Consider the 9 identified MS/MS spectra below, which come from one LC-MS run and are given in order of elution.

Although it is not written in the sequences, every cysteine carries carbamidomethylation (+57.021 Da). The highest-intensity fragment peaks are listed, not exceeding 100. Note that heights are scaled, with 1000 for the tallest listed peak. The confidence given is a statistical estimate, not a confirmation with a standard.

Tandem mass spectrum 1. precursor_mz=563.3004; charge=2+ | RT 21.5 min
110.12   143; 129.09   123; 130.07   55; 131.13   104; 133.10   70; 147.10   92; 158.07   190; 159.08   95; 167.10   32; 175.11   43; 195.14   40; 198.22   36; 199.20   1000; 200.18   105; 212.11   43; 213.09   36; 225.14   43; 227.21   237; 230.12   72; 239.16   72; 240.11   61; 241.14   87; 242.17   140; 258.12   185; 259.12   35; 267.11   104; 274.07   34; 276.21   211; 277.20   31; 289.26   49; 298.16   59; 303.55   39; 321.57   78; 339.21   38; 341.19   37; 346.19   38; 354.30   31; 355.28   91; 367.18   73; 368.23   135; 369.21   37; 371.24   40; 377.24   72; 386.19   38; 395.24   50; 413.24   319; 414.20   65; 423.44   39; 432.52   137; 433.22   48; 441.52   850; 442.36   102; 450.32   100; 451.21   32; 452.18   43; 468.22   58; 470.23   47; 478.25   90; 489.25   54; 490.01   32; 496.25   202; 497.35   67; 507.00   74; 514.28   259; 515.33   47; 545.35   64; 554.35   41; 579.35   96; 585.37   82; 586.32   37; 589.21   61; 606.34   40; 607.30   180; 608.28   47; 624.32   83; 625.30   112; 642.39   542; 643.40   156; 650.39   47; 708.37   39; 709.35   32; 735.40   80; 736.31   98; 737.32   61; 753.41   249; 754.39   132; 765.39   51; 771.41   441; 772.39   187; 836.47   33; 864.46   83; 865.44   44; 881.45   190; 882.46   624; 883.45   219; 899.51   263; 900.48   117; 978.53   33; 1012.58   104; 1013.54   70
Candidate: LLQEGATHEK
Est. probability: 99%
Fragment matches:
147.10  y1
276.21  y2
413.24  y3
514.28  y4
585.37  y5
642.39  y6
771.41  y7
899.51  y8
450.32  y8²⁺
1012.58  y9
227.21  b2
355.28  b3
129.09  y1-H2O
395.24  y3-H2O
496.25  y4-H2O
624.32  y6-H2O
625.30  y6-NH3
753.41  y7-H2O
881.45  y8-H2O
882.46  y8-NH3
441.52  y8-H2O²⁺
199.20  a2
110.12  imm H
414.20  y3+i
515.33  y4+i
586.32  y5+i
643.40  y6+i
772.39  y7+i
883.45  y8-NH3+i
900.48  y8+i
1013.54  y9+i

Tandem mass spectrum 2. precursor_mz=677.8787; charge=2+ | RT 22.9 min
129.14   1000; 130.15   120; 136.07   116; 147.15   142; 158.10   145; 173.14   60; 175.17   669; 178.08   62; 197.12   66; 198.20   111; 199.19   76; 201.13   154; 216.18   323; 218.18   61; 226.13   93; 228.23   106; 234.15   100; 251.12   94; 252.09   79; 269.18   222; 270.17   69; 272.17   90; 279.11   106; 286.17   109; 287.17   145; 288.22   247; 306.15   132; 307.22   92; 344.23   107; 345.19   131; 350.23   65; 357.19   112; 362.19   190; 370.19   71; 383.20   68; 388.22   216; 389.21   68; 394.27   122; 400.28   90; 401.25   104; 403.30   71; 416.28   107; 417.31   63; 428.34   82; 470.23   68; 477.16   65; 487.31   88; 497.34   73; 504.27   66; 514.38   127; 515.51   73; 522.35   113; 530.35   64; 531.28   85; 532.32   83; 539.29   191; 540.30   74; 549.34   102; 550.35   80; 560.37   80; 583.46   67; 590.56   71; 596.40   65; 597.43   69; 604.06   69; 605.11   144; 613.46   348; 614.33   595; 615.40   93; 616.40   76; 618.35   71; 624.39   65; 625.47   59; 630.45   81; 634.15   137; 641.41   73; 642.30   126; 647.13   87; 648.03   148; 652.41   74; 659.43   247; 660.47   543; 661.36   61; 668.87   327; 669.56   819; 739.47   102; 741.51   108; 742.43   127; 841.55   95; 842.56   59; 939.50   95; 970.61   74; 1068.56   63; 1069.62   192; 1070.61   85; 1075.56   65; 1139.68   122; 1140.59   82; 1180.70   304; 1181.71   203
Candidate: ERVEVKPQVDR
Est. probability: 99%
Fragment matches:
175.17  y1
614.33  y5
742.43  y6
841.55  y7
970.61  y8
1069.62  y9
286.17  b2
514.38  b4
741.51  b6
1180.70  b10
158.10  y1-NH3
272.17  y2-H2O
597.43  y5-NH3
269.18  b2-NH3
497.34  b4-NH3
357.19  a3
613.46  b5 or y10²⁺
668.87  prec-H2O²⁺
615.40  y5+i
842.56  y7+i
1070.61  y9+i
1181.71  b10+i

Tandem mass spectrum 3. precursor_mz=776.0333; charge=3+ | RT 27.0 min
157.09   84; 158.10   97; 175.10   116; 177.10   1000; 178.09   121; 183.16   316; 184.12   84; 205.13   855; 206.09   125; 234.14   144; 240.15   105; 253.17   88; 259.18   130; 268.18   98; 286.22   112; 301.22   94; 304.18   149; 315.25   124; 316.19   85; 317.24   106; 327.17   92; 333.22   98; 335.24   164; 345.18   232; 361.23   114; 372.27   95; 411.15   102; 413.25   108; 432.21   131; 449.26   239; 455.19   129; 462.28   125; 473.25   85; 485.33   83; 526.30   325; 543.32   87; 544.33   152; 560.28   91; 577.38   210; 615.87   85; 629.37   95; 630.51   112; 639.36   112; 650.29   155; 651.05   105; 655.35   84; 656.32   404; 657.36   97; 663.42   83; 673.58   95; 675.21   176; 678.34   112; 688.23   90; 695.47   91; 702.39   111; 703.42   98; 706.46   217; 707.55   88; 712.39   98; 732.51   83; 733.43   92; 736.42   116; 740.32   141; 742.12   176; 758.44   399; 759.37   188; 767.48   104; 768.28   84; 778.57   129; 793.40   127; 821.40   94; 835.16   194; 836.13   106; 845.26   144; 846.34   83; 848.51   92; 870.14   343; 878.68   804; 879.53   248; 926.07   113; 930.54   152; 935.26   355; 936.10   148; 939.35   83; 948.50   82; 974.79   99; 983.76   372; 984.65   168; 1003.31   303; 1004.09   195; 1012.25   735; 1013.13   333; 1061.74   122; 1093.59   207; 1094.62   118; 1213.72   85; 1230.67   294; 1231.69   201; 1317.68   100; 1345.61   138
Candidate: GFVGPISDAHDHGNTDEKNTSK
Est. probability: 99%
Fragment matches:
234.14  y2
335.24  y3
449.26  y4
577.38  y5
706.46  y6
821.40  y7
1093.59  y10
1230.67  y11
615.87  y11²⁺
1345.61  y12
673.58  y12²⁺
742.12  y13²⁺
835.16  y15²⁺
878.68  y16²⁺
935.26  y17²⁺
983.76  y18²⁺
656.32  y18³⁺
1012.25  y19²⁺
1061.74  y20²⁺
205.13  b2
304.18  b3
361.23  b4
317.24  y3-H2O
177.10  a2
333.22  a4
286.22  b3-H2O or b6²⁺
707.55  y6+i
1094.62  y10+i
1231.69  y11+i

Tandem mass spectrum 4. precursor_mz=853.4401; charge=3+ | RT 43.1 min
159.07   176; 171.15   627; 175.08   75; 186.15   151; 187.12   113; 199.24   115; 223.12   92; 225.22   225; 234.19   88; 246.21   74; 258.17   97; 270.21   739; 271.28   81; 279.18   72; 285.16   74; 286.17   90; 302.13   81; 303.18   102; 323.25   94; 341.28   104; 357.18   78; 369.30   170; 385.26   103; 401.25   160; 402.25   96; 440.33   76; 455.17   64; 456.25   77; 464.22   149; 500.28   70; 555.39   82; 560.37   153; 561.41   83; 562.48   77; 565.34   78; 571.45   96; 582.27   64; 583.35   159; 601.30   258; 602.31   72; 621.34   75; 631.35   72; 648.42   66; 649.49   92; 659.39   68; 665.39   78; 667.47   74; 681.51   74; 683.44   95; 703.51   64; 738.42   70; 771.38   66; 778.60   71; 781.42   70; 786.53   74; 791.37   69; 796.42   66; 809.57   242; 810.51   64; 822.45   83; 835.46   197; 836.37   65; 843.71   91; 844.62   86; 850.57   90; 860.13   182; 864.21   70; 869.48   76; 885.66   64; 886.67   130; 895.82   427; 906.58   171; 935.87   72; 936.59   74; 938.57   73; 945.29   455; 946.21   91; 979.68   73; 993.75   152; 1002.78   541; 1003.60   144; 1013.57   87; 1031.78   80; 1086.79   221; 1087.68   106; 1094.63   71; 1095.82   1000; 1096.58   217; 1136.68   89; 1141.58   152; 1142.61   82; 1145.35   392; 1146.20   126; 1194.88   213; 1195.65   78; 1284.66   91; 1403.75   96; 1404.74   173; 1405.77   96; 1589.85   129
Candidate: AVVVWDVATGRPLCGAPAHHTESK
Est. probability: 99%
Fragment matches:
234.19  y2
464.22  y4
601.30  y5
738.42  y6
906.58  y8
1404.74  y13
860.13  y16²⁺
895.82  y17²⁺
945.29  y18²⁺
1002.78  y19²⁺
1095.82  y20²⁺
1145.35  y21²⁺
1194.88  y22²⁺
171.15  b2
270.21  b3
369.30  b4
555.39  b5
979.68  b19²⁺
583.35  y5-H2O
886.67  y17-H2O²⁺
822.45  b8-H2O
1136.68  b11-H2O
341.28  a4
809.57  y15²⁺ or y7
159.07  imm W
602.31  y5+i
1405.77  y13+i

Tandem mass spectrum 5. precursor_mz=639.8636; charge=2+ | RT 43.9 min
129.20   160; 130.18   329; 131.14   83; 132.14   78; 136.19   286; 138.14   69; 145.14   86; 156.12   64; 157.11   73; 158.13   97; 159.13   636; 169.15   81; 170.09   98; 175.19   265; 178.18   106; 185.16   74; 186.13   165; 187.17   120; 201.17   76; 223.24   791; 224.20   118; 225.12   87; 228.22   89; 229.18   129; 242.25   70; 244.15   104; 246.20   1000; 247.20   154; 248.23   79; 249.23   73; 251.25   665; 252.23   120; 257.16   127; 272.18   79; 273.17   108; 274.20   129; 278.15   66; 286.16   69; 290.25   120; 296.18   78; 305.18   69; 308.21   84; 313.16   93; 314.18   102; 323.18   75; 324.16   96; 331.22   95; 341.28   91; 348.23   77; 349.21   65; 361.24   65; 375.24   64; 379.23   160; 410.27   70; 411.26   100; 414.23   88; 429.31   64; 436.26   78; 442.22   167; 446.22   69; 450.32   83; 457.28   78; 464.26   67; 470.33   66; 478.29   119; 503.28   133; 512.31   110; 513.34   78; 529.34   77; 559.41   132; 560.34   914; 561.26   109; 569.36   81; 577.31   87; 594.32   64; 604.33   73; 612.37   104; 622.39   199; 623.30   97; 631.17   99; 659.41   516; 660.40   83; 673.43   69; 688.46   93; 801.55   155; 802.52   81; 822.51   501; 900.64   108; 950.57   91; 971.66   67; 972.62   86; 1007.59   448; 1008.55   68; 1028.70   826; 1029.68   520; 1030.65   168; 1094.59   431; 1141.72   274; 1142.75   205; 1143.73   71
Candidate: HLGAVIEVVDAR
Est. probability: 99%
Fragment matches:
175.19  y1
246.20  y2
559.41  y5
688.46  y6
801.55  y7
971.66  y9
1028.70  y10
1141.72  y11
251.25  b2
308.21  b3
379.23  b4
478.29  b5
157.11  y1-H2O
158.13  y1-NH3
228.22  y2-H2O
229.18  y2-NH3
290.25  b3-H2O
223.24  a2
450.32  a5
900.64  y8 or b9-H2O
631.17  prec-H2O²⁺
802.52  y7+i
1029.68  y10+i
1142.75  y11+i

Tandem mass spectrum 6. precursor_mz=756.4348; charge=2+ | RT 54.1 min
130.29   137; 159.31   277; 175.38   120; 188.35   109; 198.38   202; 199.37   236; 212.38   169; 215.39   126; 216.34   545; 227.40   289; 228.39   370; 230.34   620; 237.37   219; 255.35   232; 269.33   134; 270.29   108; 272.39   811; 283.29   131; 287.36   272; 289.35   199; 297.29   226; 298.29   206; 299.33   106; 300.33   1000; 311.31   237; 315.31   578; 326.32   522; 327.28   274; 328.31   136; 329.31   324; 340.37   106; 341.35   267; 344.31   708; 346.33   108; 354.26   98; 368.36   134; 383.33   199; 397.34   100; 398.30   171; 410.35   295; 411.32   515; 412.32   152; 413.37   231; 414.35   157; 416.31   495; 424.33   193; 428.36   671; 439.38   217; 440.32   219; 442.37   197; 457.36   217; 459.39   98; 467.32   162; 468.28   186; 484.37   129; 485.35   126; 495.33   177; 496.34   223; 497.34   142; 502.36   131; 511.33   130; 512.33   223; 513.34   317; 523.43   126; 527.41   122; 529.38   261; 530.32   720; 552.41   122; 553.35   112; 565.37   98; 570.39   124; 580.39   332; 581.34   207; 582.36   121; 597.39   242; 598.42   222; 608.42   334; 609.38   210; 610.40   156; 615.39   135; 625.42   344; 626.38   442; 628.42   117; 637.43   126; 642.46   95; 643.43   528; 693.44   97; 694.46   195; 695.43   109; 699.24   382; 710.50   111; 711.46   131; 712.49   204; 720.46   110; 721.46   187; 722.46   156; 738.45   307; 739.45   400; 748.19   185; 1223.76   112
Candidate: DRLQELLILENR
Est. probability: 90%
Fragment matches:
289.35  y2
699.24  y11²⁺
513.34  b4
642.46  b5
1223.76  b10
495.33  b4-H2O
496.34  b4-NH3
625.42  b5-NH3

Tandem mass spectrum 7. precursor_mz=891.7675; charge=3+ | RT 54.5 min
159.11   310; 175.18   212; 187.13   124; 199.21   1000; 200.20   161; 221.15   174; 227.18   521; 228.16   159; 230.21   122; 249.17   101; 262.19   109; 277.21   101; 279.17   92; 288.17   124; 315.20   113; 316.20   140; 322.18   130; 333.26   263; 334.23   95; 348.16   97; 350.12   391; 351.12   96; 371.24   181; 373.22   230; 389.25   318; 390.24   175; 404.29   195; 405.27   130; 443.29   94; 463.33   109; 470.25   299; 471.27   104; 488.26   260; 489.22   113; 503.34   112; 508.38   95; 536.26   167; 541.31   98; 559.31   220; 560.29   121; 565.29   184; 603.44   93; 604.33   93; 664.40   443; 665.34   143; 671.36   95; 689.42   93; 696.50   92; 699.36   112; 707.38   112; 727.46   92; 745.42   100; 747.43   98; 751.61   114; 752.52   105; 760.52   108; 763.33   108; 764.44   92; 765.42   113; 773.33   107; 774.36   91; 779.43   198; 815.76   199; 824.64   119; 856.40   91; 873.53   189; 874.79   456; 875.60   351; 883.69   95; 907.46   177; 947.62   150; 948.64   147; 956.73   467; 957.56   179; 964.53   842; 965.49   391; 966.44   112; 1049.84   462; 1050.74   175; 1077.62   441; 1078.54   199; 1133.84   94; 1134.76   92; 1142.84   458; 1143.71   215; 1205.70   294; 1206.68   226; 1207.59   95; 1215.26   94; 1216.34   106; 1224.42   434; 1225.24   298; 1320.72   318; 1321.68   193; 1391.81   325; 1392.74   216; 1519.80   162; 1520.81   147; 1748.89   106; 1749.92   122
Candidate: LLYGEWYTQQADKLGQDVCTER
Est. probability: 99%
Fragment matches:
175.18  y1
405.27  y3
565.29  y4
664.40  y5
779.43  y6
907.46  y7
964.53  y8
1077.62  y9
1205.70  y10
603.44  y10²⁺
1320.72  y11
1391.81  y12
696.50  y12²⁺
1519.80  y13
760.52  y13²⁺
824.64  y14²⁺
1748.89  y15
874.79  y15²⁺
956.73  y16²⁺
1049.84  y17²⁺
1142.84  y19²⁺
1224.42  y20²⁺
227.18  b2
1215.26  y20-H2O²⁺
199.21  a2
159.11  imm W
665.34  y5+i
965.49  y8+i
1078.54  y9+i
1206.68  y10+i
1321.68  y11+i
1392.74  y12+i
1520.81  y13+i
1749.92  y15+i

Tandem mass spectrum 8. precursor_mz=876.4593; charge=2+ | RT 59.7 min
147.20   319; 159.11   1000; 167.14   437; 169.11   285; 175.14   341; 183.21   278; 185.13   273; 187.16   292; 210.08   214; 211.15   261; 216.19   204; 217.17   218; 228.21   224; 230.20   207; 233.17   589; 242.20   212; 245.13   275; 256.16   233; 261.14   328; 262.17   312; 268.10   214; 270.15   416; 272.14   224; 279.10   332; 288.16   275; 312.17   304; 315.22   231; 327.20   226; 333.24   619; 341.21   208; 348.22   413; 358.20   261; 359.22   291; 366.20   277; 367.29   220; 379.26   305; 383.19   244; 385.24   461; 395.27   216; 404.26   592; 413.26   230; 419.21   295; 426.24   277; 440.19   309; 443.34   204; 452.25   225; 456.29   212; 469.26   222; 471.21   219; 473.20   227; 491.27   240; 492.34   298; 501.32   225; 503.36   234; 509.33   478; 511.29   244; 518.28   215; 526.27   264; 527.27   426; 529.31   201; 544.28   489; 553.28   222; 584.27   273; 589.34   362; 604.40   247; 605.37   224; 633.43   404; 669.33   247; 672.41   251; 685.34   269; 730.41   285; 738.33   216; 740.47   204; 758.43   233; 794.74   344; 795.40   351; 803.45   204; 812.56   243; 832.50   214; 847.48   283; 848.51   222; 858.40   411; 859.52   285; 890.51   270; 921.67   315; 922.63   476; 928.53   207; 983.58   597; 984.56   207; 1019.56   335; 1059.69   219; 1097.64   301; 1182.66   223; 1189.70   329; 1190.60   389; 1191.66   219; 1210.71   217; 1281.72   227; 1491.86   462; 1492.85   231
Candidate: YPPIALNPDVYQSFK
Est. probability: 99%
Fragment matches:
147.20  y1
509.33  y4
672.41  y5
983.58  y8
1097.64  y9
1210.71  y10
1281.72  y11
1491.86  y13
795.40  y14²⁺
261.14  b2
358.20  b3
471.21  b4
491.27  y4-H2O
233.17  a2
443.34  a4
492.34  y4-NH3 or y8²⁺
984.56  y8+i
1492.85  y13+i

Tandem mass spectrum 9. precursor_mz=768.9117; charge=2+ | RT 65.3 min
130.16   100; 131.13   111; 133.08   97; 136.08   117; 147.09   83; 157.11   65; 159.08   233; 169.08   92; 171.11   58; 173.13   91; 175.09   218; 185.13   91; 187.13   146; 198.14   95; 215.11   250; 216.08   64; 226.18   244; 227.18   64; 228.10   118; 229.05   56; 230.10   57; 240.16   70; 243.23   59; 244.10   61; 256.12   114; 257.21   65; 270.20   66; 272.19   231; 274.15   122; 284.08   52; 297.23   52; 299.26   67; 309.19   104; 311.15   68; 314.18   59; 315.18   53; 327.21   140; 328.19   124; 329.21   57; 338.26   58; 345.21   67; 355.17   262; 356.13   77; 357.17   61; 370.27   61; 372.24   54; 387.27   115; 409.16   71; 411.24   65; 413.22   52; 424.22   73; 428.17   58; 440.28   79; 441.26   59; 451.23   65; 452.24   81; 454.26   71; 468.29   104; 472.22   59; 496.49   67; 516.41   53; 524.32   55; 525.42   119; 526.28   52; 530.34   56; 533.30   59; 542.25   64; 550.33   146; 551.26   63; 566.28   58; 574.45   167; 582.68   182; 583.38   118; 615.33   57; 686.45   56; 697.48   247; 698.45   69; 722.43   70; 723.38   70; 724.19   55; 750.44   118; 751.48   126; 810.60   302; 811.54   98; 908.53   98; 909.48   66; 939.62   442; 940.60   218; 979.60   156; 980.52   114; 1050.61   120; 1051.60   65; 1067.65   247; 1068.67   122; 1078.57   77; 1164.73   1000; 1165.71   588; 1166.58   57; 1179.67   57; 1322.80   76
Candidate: VDGTPQELFYLVR
Est. probability: 99%
Fragment matches:
175.09  y1
274.15  y2
387.27  y3
550.33  y4
697.48  y5
810.60  y6
939.62  y7
1067.65  y8
1164.73  y9
1322.80  y11
215.11  b2
272.19  b3
157.11  y1-H2O
370.27  y3-NH3
533.30  y4-NH3
1050.61  y8-NH3
198.14  b2-NH3
355.17  b4-H2O
452.24  b5-H2O
187.13  a2
244.10  a3
345.21  a4
136.08  imm Y
356.13  b4-H2O+i
551.26  y4+i
698.45  y5+i
811.54  y6+i
940.60  y7+i
1051.60  y8-NH3+i
1068.67  y8+i
1165.71  y9+i

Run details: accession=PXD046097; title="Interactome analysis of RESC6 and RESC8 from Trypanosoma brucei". The sample analysed here came from Trypanosoma brucei. The study asks how the organizer protein RESC14 shapes protein interactions within the RNA editing substrate binding complex in Trypanosoma brucei mitochondria. RESC6 and RESC8 were TurboID-tagged in a RESC14 RNAi background, biotinylated mitochondrial proteins were pulled down with streptavidin, and the parental 29-13 cells served as the negative control. Experimental condition: strain: procyclic form 29-13; material: mitochondrial extract; extract: streptavidin pulldown of biotinylated proteins; genotype: parental (no TurboID). Proteins were digested with trypsin. Instrument = Orbitrap Fusion Lumos; fragmentation = HCD. The fragment scans are low resolution (about ±0.5 m/z).